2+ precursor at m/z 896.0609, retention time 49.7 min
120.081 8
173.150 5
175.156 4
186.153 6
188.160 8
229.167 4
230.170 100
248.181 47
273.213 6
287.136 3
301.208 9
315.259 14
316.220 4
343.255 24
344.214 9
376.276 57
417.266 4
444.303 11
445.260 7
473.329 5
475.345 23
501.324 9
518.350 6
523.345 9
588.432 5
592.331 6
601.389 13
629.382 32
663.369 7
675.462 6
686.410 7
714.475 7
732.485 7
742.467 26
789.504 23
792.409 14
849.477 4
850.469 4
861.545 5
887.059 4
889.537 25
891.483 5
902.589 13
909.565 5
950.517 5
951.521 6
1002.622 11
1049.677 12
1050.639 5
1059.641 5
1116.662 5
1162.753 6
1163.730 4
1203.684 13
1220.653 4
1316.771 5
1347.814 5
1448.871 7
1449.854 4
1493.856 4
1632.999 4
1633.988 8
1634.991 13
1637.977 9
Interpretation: (tmt)-LTGQLFLGGSIVK(tmt), probability 0.99
Formula: C78[13C]8H145N17[15N]2O21; Backbone bonds with an ion: 12 of 12; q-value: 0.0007; Species: Homo sapiens
Assignments: F immonium 120.08, tag ion 230.17, int TGQ 287.14, a1 315.26, b1 343.26, y1 376.28, b2 444.30, a3 473.33, y2 475.35, b3 501.32, y3 588.43, a4 601.39, b4 629.38, y4 675.46, y5-H2O 714.48, y5 732.49, b5 742.47, y6 789.50, a6 861.55, precursor-H2O 2+ 887.06, b6 889.54, y7 902.59, b7 1002.62, b8 1059.64, b9 1116.66, b11 1316.77, y11 1347.81, y12 1448.87

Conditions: Source species: Homo sapiens. The sample: run type: fraction series; material: synovial tissue; mixed groups: rheumatoid arthritis pools and osteoarthritis pools; extract: high pH reversed-phase peptide fraction. The protein sample was treated with trypsin for digestion. Spectra were recorded on Q Exactive using HCD fragmentation.